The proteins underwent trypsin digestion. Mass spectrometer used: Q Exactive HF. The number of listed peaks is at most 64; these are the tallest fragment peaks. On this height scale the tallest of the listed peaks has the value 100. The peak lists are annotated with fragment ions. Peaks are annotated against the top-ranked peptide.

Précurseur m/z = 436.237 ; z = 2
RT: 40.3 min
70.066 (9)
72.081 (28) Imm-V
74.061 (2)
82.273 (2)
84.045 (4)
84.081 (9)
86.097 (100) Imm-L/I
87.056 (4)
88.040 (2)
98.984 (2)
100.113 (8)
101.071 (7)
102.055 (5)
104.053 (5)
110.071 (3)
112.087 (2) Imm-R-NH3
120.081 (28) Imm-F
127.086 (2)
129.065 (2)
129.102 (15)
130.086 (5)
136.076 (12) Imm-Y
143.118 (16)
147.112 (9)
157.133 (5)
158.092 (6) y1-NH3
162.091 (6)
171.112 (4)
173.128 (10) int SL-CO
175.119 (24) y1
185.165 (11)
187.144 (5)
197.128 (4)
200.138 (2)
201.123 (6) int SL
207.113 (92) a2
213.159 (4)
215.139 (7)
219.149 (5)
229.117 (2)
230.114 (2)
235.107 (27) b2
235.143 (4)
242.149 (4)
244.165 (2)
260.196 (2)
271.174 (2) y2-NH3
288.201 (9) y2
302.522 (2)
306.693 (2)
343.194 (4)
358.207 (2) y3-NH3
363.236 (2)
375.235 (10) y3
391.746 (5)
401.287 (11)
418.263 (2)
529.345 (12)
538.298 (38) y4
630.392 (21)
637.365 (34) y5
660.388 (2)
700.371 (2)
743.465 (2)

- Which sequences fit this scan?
  1) SFVYSLR (0.99)

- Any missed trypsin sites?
  Zero.

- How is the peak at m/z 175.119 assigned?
  It is y1 at m/z 175.119: the last residue (R), charge 1+.

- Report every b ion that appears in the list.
  b2.

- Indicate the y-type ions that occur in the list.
  y1, y2, y3, y4 and y5.